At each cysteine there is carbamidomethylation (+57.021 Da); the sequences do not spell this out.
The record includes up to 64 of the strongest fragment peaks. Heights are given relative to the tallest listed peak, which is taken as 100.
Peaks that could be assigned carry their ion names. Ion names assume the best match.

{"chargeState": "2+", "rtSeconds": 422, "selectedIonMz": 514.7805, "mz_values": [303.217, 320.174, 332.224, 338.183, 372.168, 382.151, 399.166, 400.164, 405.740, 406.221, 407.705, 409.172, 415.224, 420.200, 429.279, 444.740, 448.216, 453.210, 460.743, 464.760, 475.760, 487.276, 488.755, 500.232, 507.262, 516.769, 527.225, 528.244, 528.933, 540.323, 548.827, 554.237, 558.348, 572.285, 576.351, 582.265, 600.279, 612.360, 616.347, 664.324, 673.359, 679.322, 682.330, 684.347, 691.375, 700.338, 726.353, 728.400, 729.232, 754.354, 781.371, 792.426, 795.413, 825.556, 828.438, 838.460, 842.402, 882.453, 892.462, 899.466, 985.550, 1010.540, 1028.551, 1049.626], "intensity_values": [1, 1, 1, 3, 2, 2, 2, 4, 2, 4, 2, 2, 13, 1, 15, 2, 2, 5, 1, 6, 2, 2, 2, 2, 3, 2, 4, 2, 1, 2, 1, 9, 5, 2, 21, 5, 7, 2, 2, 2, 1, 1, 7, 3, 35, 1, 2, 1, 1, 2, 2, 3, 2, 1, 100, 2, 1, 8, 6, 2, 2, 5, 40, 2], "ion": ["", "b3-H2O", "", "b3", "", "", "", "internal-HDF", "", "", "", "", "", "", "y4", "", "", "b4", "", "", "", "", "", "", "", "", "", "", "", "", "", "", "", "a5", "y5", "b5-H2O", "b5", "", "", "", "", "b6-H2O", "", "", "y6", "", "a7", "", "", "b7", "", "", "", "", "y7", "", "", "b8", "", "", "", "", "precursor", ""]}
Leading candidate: TVHDFPGKK (prob. 0.99)
Chemical formula: C47H73N13O13; Monoisotopic mass: 1027.5451 Da; Share of listed intensity explained: 66%; Backbone bonds with an ion: 6 of 8; From protein: Complement C3 (C3, P01024); Protein's organism: Homo sapiens; Stretches of unproven order: T1-V2, P6-G7

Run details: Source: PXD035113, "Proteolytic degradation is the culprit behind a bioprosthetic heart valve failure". The origin of the sample is Homo sapiens. Digestion was done with trypsin. The measurements were made on maXis.